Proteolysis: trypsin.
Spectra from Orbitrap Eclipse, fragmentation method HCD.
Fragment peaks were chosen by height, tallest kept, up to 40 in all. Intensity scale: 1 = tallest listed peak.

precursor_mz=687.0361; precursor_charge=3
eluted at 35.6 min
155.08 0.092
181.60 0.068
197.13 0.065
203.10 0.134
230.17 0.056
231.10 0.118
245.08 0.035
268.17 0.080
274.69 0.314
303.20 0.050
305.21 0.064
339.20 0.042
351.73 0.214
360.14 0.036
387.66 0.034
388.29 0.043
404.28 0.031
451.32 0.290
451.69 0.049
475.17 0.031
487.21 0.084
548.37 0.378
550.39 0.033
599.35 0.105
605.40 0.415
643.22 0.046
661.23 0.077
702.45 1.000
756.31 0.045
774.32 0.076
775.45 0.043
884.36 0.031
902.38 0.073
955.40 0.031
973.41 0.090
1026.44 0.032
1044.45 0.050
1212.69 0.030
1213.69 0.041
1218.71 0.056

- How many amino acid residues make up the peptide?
  17 residues long.

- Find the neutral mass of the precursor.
  Neutral mass = 3 × (m/z − 1.00728) = 2058.086 Da.

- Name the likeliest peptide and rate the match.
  {"TEEDEGLQAALTVPGPK(tmtpro)": "confident, 99%"}

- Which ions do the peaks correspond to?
  155.08 is internal PG; 197.13 is internal VP; 203.10 is a2; 231.10 is b2; 245.08 is internal ED; 274.69 is y2(2+); 303.20 is y3(2+); 305.21 is whole tag; 351.73 is y4(2+); 360.14 is b3; 451.32 is y1; 475.17 is b4; 548.37 is y2; 605.40 is y3; 643.22 is b6-H2O; 661.23 is b6; 702.45 is y4; 756.31 is b7-H2O; 774.32 is b7; 884.36 is b8-H2O; 902.38 is b8; 955.40 is b9-H2O; 973.41 is b9; 1026.44 is b10-H2O; 1044.45 is b10

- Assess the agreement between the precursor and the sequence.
  Referenced to the computed m/z of 687.0341, the error is +2.9 ppm.

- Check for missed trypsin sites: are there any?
  Missed cleavages: none.